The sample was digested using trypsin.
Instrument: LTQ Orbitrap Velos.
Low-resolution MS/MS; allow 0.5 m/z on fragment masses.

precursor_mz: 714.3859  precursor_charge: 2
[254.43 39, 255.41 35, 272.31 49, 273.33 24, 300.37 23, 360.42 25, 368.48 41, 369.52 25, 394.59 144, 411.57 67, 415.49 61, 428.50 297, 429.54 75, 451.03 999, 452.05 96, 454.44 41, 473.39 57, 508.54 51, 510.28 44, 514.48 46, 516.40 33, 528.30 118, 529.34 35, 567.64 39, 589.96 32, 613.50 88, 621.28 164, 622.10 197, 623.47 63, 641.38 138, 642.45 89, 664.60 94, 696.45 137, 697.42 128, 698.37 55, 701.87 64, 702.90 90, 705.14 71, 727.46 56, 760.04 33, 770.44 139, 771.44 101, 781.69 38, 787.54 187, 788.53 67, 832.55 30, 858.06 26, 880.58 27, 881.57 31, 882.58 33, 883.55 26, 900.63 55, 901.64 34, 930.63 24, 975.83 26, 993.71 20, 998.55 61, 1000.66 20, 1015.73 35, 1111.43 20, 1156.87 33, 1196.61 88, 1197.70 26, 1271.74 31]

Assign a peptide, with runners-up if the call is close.
GEILDIPFDRPR, 99%

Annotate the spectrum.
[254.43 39 n/a, 255.41 35 n/a, 272.31 49 n/a, 273.33 24 n/a, 300.37 23 b3, 360.42 25 n/a, 368.48 41 n/a, 369.52 25 n/a, 394.59 144 y6(2+), 411.57 67 n/a, 415.49 61 n/a, 428.50 297 y3, 429.54 75 y3 isotope, 451.03 999 y7(2+), 452.05 96 n/a, 454.44 41 n/a, 473.39 57 n/a, 508.54 51 n/a, 510.28 44 b5-18, 514.48 46 n/a, 516.40 33 n/a, 528.30 118 b5, 529.34 35 b5 isotope, 567.64 39 n/a, 589.96 32 n/a, 613.50 88 a6, 621.28 164 y10(2+), 622.10 197 n/a, 623.47 63 b6-18, 641.38 138 b6, 642.45 89 n/a, 664.60 94 n/a, 696.45 137 n/a, 697.42 128 n/a, 698.37 55 n/a, 701.87 64 n/a, 702.90 90 n/a, 705.14 71 n/a, 727.46 56 n/a, 760.04 33 n/a, 770.44 139 y6-17, 771.44 101 n/a, 781.69 38 n/a, 787.54 187 y6, 788.53 67 y6 isotope, 832.55 30 n/a, 858.06 26 n/a, 880.58 27 n/a, 881.57 31 n/a, 882.58 33 y7-18, 883.55 26 n/a, 900.63 55 y7, 901.64 34 y7 isotope, 930.63 24 n/a, 975.83 26 n/a, 993.71 20 n/a, 998.55 61 y8-17, 1000.66 20 b9, 1015.73 35 y8, 1111.43 20 n/a, 1156.87 33 n/a, 1196.61 88 n/a, 1197.70 26 n/a, 1271.74 31 n/a]

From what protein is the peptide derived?
Nitrate transport protein NrtD (nrtD, P73449), residues 234 to 245.